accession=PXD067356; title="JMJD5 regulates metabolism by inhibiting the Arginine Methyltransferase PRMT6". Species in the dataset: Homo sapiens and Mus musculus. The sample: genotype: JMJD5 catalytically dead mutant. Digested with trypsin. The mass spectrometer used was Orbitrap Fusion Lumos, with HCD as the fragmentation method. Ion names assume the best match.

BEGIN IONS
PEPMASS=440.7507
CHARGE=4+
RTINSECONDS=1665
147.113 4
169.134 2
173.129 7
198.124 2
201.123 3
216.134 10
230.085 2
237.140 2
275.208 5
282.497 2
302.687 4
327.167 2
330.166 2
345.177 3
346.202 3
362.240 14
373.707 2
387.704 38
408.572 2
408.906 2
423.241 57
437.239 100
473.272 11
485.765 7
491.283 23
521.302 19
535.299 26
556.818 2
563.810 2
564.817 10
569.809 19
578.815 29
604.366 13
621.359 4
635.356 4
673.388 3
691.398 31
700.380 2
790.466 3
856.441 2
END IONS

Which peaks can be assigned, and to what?
ion	m/z
y1	147.113
SL-28 internal	173.129
SK-18 internal	198.124
SL internal	201.123
SK internal	216.134
y4-18^2	237.140
y2	275.208
y5^2	302.687
ESK-18 internal	327.167
SLE internal	330.166
ESK internal	345.177
y6^2	346.202
y3	362.240
b6^2	387.704
b7^2	437.239
y4-18	473.272
b8^2	485.765
y4	491.283
b9^2	535.299
b10-18^2	569.809
b10^2	578.815
y5	604.366
b11^2	635.356
y6-18	673.388
y6	691.398
y7	790.466
b7-17	856.441

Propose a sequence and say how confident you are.
RAERFNVPVSLESKK
Conf.: very high

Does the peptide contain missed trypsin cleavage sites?
Yes, 3; the enzyme did not cut after R1, R4 and K14.

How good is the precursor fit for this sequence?
Compared with the calculated m/z (440.7508), the error amounts to -0.2 ppm.

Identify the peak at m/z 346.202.
Peak at m/z 346.202, assigned y6^2: the last 6 residues (SLESKK), charge 2+.

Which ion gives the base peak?
m/z 437.239 is identified as b7^2, representing the first 7 residues (RAERFNV), charge 2+.